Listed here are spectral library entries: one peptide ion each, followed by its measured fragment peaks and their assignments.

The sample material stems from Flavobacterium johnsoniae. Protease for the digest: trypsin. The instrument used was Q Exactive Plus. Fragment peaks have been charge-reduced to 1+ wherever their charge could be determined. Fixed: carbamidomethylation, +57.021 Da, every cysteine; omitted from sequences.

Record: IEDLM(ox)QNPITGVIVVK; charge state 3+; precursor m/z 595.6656
129.102=2 "y1-H2O"
130.086=3 "y1-NH3"
147.113=5 "y1"
149.044=2
167.055=6
183.149=13
198.087=2
211.143=2
215.139=13 "a2"
221.084=5
223.081=2
225.043=1
239.095=16
241.092=8
243.109=4
243.133=10 "b2"
246.180=5 "y2"
258.144=7 "internal TGV"
276.100=3
285.008=30
287.007=20
299.061=22
301.059=11
309.643=2
312.193=2 "internal PIT"
345.251=7 "y3"
355.068=80
357.067=100
358.161=8 "b3"
369.250=2 "internal GVIV"
371.227=7 "internal ITGV"
375.078=4
376.149=2
390.142=3 "internal M(ox)QN"
399.180=2
418.993=4
420.993=8
442.300=2
452.289=1
458.335=4 "y4"
463.308=5 "y9++"
468.281=2 "internal PITGV"
470.298=9
471.245=3 "b4"
487.187=2
504.210=2 "internal DLM(ox)Q"
505.198=3 "internal EDLM(ox)"
557.404=2 "y5"
569.366=3
581.367=3 "internal PITGVI"
614.422=12 "y6"
618.273=9 "b5"
680.431=2
715.470=60 "y7"
746.339=2 "b6"
747.312=4
796.374=2
815.359=6
828.552=6 "y8"
842.368=2 "b7-H2O"
843.351=7 "b7-NH3"
860.379=29 "b7"
925.606=23 "y9"
1248.081=6
P(correct): 99%